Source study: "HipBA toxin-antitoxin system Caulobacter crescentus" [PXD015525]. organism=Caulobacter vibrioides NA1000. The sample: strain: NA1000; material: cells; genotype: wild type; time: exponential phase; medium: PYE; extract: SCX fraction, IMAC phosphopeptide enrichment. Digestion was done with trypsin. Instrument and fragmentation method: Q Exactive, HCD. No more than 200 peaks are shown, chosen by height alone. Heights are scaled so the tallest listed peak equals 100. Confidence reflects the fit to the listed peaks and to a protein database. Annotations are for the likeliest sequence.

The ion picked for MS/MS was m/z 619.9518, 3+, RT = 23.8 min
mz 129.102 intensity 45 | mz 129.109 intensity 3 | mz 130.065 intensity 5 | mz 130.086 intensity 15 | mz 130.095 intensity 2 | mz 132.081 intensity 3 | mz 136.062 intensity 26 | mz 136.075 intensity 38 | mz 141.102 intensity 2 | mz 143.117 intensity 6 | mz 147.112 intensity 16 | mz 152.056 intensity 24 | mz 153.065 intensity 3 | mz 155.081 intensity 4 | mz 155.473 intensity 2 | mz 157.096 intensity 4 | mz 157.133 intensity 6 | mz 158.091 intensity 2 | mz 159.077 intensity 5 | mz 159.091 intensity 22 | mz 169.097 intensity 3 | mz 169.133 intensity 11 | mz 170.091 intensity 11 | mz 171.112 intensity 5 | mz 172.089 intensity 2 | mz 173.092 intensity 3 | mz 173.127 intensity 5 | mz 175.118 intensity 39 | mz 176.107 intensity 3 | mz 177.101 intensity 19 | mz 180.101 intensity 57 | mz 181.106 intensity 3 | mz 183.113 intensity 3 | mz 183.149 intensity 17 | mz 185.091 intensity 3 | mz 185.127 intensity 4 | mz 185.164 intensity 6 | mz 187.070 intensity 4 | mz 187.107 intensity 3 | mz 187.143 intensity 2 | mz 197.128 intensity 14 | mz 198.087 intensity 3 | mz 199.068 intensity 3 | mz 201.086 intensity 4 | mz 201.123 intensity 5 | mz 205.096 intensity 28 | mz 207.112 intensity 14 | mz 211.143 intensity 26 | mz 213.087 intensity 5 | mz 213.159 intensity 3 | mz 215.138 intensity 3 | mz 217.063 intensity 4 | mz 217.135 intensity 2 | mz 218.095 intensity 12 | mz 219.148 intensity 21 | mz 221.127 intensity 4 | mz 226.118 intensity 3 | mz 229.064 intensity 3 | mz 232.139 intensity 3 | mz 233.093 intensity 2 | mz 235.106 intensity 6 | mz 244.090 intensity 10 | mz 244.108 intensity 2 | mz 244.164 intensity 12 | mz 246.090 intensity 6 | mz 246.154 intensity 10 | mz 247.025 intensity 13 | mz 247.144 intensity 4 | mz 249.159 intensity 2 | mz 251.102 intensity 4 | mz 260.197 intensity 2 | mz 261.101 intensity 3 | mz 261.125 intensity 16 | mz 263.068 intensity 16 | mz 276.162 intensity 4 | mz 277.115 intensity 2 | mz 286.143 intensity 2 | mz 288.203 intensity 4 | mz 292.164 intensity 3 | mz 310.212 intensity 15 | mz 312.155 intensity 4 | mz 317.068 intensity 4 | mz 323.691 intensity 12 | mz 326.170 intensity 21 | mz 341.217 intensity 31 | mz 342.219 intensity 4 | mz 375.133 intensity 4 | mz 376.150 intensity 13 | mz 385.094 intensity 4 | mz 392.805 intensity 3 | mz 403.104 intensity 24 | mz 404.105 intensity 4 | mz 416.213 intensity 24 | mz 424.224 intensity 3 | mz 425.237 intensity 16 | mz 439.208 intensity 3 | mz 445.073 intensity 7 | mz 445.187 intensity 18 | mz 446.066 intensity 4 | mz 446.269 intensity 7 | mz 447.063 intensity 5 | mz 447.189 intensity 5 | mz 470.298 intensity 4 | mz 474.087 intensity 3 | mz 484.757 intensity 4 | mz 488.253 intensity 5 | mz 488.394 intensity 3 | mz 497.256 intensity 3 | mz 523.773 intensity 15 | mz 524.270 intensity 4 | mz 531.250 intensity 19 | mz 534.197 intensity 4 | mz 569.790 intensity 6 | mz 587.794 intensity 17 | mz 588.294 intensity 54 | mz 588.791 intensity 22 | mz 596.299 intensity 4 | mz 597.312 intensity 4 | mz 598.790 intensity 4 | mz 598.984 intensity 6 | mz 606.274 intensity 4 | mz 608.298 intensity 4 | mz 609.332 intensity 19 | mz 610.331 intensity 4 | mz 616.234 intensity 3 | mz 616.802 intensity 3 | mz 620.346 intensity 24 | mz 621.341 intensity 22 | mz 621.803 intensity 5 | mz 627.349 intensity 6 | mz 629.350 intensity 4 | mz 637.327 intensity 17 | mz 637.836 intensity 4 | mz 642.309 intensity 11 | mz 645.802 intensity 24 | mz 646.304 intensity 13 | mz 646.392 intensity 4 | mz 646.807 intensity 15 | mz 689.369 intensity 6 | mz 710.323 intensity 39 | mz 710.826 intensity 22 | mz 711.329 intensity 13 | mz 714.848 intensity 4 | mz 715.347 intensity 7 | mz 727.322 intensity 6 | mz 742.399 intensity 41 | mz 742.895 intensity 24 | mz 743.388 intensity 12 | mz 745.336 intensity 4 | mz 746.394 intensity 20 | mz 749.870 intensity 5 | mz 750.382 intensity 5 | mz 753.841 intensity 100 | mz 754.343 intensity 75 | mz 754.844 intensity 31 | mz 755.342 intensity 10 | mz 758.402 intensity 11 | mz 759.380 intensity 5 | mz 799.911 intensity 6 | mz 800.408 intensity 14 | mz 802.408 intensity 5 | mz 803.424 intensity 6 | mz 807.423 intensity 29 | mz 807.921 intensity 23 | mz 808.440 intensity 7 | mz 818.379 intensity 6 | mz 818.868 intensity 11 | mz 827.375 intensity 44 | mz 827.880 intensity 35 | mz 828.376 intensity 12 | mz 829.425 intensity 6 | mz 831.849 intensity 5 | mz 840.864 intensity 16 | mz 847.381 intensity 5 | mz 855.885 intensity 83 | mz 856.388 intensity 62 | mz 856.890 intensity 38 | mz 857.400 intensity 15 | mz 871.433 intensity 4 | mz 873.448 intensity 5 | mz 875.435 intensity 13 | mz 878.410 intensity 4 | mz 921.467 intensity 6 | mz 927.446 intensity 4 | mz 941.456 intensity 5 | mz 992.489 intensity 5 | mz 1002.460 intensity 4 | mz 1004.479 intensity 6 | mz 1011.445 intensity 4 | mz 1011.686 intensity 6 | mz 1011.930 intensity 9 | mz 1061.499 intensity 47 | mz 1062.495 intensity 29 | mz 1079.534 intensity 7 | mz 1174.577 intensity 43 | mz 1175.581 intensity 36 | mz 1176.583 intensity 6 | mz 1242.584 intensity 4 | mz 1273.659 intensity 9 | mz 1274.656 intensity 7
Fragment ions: 175.12 -> y(1) | 323.69 -> y(5)^2 | 488.25 -> y(8)^2 | 523.77 -> y(9)^2 | 588.29 -> y(10)^2 | 645.80 -> y(11)^2 | 710.32 -> y(12)^2 | 753.84 -> y(13)^2 | 827.38 -> y(14)^2 | 855.89 -> y(15)^2 | 205.10 -> b(2) | 158.09 -> y(1)-NH3 | 629.35 -> y(5)-NH3 | 829.43 -> y(7)-NH3 | 818.87 -> y(14)-NH3^2 | 177.10 -> a(2) | 524.27 -> y(9)^2 13C | 588.79 -> y(10)^2 13C | 646.30 -> y(11)^2 13C | 646.81 -> y(11)^2 13C2 | 710.83 -> y(12)^2 13C | 711.33 -> y(12)^2 13C2 | 754.34 -> y(13)^2 13C | 754.84 -> y(13)^2 13C2 | 755.34 -> y(13)^2 13C3 | 827.88 -> y(14)^2 13C | 828.38 -> y(14)^2 13C2 | 856.39 -> y(15)^2 13C | 856.89 -> y(15)^2 13C2
Leading candidate: FGFSEDEAEAEPFARR
Certainty: firm
Mods: none; Formula: C82H116N22O28; Monoisotopic mass: 1856.8329 Da; Error: +0.3 ppm; Matched intensity: 34%; Protein match: Pseudouridine synthase (CCNA_02059, A0A0H3C9P6); Protein positions: 311-326; Order not fixed by the main ion series: E9-E11, P12-R15
Another precursor seems to contribute: NMEGWYSAYDVKPGDK [z=3] - 147.11 -> y(1) | 246.09 -> b(2) | 375.13 -> b(3) | 416.21 -> y(4) | 758.40 -> y(7) | 921.47 -> y(8) | 1079.53 -> y(10)